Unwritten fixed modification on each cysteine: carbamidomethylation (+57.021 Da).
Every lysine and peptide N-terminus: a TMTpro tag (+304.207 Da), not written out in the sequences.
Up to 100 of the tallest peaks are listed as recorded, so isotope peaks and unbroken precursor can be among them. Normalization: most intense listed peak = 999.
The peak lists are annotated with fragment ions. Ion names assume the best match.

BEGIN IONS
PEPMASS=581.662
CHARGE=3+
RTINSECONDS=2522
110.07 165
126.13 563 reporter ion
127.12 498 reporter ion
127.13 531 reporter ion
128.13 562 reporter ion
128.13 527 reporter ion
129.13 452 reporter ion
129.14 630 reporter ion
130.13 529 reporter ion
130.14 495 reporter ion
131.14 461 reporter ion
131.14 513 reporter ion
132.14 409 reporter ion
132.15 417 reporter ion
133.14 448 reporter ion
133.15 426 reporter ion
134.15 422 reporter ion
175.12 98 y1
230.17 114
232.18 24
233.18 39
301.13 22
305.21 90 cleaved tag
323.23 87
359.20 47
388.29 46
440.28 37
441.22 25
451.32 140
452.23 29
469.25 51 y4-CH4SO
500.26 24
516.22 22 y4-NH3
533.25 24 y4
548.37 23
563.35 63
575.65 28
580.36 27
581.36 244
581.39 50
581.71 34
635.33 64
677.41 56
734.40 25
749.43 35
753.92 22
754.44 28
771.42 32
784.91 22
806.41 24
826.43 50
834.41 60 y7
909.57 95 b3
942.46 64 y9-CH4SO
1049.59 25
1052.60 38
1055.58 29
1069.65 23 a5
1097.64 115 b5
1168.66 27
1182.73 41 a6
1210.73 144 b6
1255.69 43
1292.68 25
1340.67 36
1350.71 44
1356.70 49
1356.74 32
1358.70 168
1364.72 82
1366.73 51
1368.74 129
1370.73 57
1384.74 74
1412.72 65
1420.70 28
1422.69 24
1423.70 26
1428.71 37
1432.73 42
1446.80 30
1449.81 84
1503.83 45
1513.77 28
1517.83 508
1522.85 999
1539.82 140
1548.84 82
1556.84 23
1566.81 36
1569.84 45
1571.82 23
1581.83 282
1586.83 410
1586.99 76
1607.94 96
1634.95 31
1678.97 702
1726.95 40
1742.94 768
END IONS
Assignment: KGDSTLPM[+15.9949]NR - probable
Modifications: oxidation on M8
Chemical formula: C61[13C]14H129N17[15N]4O23S
Explained intensity: 55%
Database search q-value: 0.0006
Protein match: Glutamate receptor ionotropic, NMDA 2A (Grin2a, Q00959)
Protein positions: 1160-1169
Species: Rattus norvegicus
Stretches of unproven order: K1-D3, S4-T5, P7-N9

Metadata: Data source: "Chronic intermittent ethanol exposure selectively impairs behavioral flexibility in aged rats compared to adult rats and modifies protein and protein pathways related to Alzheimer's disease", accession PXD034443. This sample is of Rattus norvegicus origin. Experimental condition: material: hippocampus; time: young adult (8 weeks old at start); tmt mix: ethanol gavage and water gavage rats; fraction: 8. Digest: trypsin. The mass spectrometer used for acquisition was Q Exactive HF.